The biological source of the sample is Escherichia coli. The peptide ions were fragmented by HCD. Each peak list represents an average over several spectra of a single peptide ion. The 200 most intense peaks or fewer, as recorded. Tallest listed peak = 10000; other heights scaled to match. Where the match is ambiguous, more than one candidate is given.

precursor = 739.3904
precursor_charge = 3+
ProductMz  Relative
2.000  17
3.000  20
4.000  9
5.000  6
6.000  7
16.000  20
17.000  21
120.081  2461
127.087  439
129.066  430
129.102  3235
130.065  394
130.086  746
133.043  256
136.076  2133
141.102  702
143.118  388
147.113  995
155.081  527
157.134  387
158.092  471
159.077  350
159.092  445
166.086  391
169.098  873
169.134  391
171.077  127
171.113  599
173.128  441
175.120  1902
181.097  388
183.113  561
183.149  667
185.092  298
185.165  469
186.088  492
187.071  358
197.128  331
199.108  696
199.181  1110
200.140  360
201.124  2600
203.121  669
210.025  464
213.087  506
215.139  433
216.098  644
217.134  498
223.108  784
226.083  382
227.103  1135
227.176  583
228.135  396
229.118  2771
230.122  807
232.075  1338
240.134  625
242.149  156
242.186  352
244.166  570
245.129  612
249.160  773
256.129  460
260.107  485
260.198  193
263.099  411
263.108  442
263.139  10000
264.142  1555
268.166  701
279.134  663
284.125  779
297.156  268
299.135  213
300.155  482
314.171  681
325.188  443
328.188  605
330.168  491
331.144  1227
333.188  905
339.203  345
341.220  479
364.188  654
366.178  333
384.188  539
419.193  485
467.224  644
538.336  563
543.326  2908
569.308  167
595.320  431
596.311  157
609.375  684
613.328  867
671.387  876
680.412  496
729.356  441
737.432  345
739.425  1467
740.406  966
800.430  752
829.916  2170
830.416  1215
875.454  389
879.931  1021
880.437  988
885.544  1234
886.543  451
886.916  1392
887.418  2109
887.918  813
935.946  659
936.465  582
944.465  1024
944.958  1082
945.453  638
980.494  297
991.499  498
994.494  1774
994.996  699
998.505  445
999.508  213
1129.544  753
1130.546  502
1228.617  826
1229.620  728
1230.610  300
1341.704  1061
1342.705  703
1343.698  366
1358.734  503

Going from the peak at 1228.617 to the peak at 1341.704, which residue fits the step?
The two peaks differ by 113.087; this matches leucine or isoleucine (L/I), residue mass 113.084.

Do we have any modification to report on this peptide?
Yes, record carbamidomethylation on C10.

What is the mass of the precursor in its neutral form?
With 1.00728 as the proton mass, (m/z − 1.00728) × 3 = 2215.149 Da.

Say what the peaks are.
120.081 b3-H2O^2+ | 133.043 C(cam) immonium | 166.086 y1 | 169.098 b4-NH3^2+ | 183.113 b2-NH3 | 200.140 b2 | 240.134 b3-NH3 | 245.129 y2-H2O | 256.129 internal-PAS | 263.139 y2 | 264.142 y2 isotope | 297.156 internal-AGPA | 339.203 internal-GPAL | 364.188 y3 | 384.188 internal-PASQ | 538.336 b6 | 609.375 b7 | 680.412 b8 | 729.356 y7-H2O | 737.432 b9 | 875.454 y8 | 980.494 y19^2+ | 998.505 b11 | 999.508 b11 isotope | 1129.544 b12 | 1130.546 b12 isotope | 1228.617 b13 | 1229.620 b13 isotope | 1230.610 b13 2nd isotope | 1341.704 b14 | 1342.705 b14 isotope | 1343.698 b14 2nd isotope

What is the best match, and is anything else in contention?
- KAGPALAAGC[Carbamidomethyl]TMVLKPASQTPF (almost certain)

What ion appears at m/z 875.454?
Ion: y8. m/z: 875.454. Corresponds to the last 8 residues (KPASQTPF), charge 1+.

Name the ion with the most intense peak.
That peak, m/z 263.139, is y2: the last 2 residues (PF), charge 1+.